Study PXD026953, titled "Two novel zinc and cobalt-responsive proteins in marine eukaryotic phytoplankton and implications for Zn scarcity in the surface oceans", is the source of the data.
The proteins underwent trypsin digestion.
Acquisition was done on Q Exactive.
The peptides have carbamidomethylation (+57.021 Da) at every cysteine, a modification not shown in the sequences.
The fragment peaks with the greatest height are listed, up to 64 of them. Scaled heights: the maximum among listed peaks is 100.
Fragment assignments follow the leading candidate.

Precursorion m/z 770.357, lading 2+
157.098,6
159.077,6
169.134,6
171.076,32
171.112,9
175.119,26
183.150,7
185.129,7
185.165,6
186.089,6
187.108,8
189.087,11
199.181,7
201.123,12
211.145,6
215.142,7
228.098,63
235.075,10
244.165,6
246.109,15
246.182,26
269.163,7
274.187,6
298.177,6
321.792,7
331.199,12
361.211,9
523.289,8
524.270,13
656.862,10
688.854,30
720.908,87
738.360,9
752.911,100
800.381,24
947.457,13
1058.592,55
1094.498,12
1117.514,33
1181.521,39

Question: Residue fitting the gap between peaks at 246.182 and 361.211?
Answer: gap=115.029; residue=aspartate (D); residue mass=115.027

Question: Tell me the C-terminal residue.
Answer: K = lysine.

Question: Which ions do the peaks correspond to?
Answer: 246.182 y2+ | 361.211 y3+ | 524.270 y4+ | 800.381 y6+ | 947.457 y7+ | 1094.498 y8+ | 1181.521 y9+ | 189.087 b2+ | 246.109 b3+ | 171.076 b2-H2O+ | 228.098 b3-H2O+ | 738.360 precursor-CH4SO++

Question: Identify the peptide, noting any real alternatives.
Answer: STGISM[+15.9949]FFEYDVK, probability 0.90; or STGISMYFEYDVK, probability 0.10
More than one peptide fits the precursor and some of the fragments.

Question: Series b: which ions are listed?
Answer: b2 and b3.

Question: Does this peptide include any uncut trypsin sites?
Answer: No missed cleavages.

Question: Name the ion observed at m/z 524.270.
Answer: Ion y4+ is the peak at m/z 524.270: the last 4 residues (YDVK), charge 1+.

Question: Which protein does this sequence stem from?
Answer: Translation factor tu domain 2 (THAPSDRAFT_269148, B8C469, Thalassiosira pseudonana), residues 72 to 84.